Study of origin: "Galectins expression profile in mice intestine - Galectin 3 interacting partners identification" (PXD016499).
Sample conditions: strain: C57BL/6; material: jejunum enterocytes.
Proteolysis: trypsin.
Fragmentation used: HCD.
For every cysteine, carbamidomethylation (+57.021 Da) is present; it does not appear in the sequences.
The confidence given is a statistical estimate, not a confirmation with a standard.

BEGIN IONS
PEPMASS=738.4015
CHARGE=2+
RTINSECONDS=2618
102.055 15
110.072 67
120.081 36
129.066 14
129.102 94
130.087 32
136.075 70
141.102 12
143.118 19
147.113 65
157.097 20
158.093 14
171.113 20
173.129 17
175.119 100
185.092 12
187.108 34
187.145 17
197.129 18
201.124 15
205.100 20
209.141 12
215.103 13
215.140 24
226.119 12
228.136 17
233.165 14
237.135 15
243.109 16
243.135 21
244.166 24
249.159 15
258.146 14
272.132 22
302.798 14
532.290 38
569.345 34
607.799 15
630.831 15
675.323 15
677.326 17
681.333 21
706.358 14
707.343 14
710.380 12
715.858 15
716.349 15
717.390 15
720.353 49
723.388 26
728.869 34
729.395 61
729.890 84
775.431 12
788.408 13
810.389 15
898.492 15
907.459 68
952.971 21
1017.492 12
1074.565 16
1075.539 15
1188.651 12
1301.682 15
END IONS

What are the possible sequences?
LGIERPSYASINR
Match confidence: high, 99%
Alternative assignments: none found

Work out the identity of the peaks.
175.119 y1, 729.890 prec-NH3++, 136.075 Imm-Y, 907.459 y8, 729.395 prec-H2O++, 532.290 y9++, 569.345 b5, 723.388 y6, 272.132 y2-NH3, 171.113 b2, 143.118 a2, 1074.565 b10, 898.492 b8-H2O, 1301.682 b12, 102.055 Imm-E, 158.093 y1-NH3, 706.358 y6-NH3

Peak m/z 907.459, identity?
The peak at m/z 907.459 is y8: the last 8 residues (PSYASINR), charge 1+.

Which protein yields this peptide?
Tubulin alpha chain-like 3 (Tubal3, Q3UX10), residues 224 to 236.

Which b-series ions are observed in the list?
b2, b5, b10 and b12.